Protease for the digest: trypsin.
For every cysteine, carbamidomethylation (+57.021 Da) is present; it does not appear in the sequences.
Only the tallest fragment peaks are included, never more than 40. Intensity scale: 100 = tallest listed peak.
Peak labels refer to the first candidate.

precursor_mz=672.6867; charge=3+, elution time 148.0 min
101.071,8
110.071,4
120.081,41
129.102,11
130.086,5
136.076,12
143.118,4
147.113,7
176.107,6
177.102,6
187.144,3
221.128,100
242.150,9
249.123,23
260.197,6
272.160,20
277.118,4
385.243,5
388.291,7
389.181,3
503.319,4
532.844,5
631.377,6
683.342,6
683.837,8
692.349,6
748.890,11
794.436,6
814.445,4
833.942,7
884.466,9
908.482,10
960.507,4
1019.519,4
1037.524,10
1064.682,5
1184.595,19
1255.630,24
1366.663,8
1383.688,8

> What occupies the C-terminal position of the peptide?
That is lysine (K).

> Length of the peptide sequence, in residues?
Length: 17 residues.

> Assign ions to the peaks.
y1 +K 147.113; y2 +L 260.197; y3 +K 388.291; y4 +D 503.319; y5 +Q 631.377; y6 +Y 794.436; y7 +N 908.482; y8 +E 1037.524; y9 +F 1184.595; y10 +A 1255.630; y11 +Q 1383.688; y11^2+ 692.349; y12^2+ +I 748.890; y14^2+ +GI 833.942; y15^2+ +T 884.466; b2 +TF 249.123; y1-H2O 129.102; y1-NH3 130.086; y8-H2O 1019.519; y11-NH3 1366.663; y11-H2O^2+ 683.342; y11-NH3^2+ 683.837; b4-H2O 389.181; b8-H2O 814.445; a2 221.128; IQ internal 242.150; TGI internal 272.160; FE internal 277.118; TGII internal 385.243; Imm-Q 101.071; Imm-F 120.081; Imm-Y 136.076

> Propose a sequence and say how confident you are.
TFTGIIQAFENYQDKLK [0.99]

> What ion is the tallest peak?
Assignment for m/z 221.128: a2, i.e. the first 2 residues (TF), charge 1+, minus CO.

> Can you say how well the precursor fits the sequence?
Calc. m/z 672.6861, error +0.9 ppm.

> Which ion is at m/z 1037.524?
Assignment for m/z 1037.524: y8, i.e. the last 8 residues (ENYQDKLK), charge 1+.

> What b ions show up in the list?
b2.